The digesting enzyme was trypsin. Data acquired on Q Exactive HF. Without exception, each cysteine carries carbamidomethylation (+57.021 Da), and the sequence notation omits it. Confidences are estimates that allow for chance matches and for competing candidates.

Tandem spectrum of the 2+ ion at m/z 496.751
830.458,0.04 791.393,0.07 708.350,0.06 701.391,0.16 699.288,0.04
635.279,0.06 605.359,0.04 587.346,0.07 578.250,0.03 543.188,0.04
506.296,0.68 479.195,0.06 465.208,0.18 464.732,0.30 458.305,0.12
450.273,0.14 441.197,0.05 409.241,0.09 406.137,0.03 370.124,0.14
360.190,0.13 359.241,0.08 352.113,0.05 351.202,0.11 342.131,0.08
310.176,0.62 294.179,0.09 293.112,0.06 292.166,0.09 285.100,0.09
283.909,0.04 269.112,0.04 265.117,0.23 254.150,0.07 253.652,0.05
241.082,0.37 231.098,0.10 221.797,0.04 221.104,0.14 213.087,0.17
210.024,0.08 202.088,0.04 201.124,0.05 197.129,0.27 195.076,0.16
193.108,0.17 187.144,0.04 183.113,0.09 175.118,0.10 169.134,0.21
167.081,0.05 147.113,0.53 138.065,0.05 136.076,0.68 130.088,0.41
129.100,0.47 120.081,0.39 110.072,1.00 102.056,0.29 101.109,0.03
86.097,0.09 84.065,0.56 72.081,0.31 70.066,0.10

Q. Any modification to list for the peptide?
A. No modification to report.

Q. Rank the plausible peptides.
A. EEEVPVYK
Match confidence: almost certain
Also possible: none in contention

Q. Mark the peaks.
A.
70.066: immonium P
72.081: immonium V
101.109: immonium K
102.056: a1
130.088: y1-NH3
136.076: immonium Y
147.113: y1
231.098: a2
241.082: b2-H2O
253.652: y4 2+
292.166: y2-H2O
310.176: y2
360.190: internal PVY
370.124: b3-H2O
409.241: y3
506.296: y4
605.359: y5
Probable co-eluting peptide: HM[Oxidation]EEVGFK [z=2] - b2 285.100, y2 294.179, y3 351.202, y4 450.273, b4 543.188, y6 708.350